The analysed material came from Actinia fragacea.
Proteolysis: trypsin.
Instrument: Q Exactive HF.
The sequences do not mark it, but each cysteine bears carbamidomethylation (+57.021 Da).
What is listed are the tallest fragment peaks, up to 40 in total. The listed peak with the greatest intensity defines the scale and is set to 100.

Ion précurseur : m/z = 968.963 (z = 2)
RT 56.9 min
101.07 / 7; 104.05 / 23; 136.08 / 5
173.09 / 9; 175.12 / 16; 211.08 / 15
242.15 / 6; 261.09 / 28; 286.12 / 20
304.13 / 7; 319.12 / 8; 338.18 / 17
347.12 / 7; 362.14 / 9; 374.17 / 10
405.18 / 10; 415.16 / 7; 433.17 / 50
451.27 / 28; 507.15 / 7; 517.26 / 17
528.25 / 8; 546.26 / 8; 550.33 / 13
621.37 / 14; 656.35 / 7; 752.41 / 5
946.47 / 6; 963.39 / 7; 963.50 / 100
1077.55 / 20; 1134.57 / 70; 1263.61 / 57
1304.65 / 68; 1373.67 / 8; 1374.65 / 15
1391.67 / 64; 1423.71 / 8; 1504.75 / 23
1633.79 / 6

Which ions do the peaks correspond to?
{"y1": 175.12, "y2": 338.18, "y3": 451.27, "y4": 550.33, "y5": 621.37, "y6": 752.41, "y8": 963.50, "y9": 1077.55, "y10": 1134.57, "y11": 1263.61, "y12": 1391.67, "y13": 1504.75, "y14": 1633.79, "b2": 173.09, "b3": 304.13, "b4": 433.17, "b5": 546.26, "y8-NH3": 946.47, "y12-H2O": 1373.67, "y12-NH3": 1374.65, "b3-H2O": 286.12, "b4-H2O": 415.16, "b5-H2O": 528.25, "a4": 405.18, "internal IQ": 242.15, "internal ME": 261.09, "internal TME": 362.14, "internal MEI": 374.17, "Imm-Q": 101.07, "Imm-M": 104.05, "Imm-Y": 136.08}

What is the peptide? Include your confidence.
ATMEIQEGNPNMAVLYR (confidence 0.99)